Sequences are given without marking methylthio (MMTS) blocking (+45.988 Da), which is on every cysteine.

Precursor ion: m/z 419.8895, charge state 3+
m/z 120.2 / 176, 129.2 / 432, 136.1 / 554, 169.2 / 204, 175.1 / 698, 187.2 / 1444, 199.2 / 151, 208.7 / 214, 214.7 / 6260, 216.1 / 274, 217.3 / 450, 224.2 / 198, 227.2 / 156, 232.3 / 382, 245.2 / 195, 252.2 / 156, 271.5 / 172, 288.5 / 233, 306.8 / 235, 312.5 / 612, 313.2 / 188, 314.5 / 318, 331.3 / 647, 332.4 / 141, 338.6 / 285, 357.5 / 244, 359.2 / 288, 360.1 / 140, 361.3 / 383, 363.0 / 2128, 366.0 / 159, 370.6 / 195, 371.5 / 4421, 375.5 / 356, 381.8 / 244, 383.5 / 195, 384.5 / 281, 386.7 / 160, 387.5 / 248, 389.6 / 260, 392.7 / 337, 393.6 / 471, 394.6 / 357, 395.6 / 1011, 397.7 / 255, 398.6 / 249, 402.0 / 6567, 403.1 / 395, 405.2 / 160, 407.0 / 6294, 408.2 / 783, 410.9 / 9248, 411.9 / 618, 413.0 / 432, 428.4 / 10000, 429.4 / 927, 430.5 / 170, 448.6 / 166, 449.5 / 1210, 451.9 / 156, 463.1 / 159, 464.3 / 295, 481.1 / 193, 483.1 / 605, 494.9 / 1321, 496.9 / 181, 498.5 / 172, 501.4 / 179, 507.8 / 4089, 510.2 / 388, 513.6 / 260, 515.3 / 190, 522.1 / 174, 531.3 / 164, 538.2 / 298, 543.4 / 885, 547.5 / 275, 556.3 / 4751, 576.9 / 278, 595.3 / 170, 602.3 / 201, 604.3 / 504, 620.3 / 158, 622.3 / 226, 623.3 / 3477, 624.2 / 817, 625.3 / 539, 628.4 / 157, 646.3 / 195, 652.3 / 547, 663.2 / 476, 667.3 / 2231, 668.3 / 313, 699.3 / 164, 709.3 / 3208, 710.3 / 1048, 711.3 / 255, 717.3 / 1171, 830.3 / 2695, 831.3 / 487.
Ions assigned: y1 +R 175.1 | y3 +VG 331.3 | y4 +P 428.4 | y4^2 214.7 | b3 +YTH 402.0 | b5 +SD 604.3 | b6 +L 717.3 | b7 +L 830.3 | b7-H2O^2 407.0 | b3 iso1 403.1 | y4 iso1 429.4 | b7 iso1 831.3
Peptide: YTHSDLLPVGR
Certainty: confident, 99%
Modified residues: none | Calculated monoisotopic mass: 1256.6513 Da | Mass error: -3.7 ppm | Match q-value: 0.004 | Organism: Bemisia tabaci | Precursor neutral mass: 1256.647 Da | Stretches of unproven order: Y1-H3, S4-D5, V9-G10

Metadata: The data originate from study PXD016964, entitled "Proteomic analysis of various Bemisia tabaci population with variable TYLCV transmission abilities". The sample material stems from Bemisia tabaci. Recorded for this sample: material: whole adult insects; medium: cotton seedlings. Digestion was done with trypsin. Measured on LTQ Orbitrap Velos. Fragment tolerance: 0.5 m/z.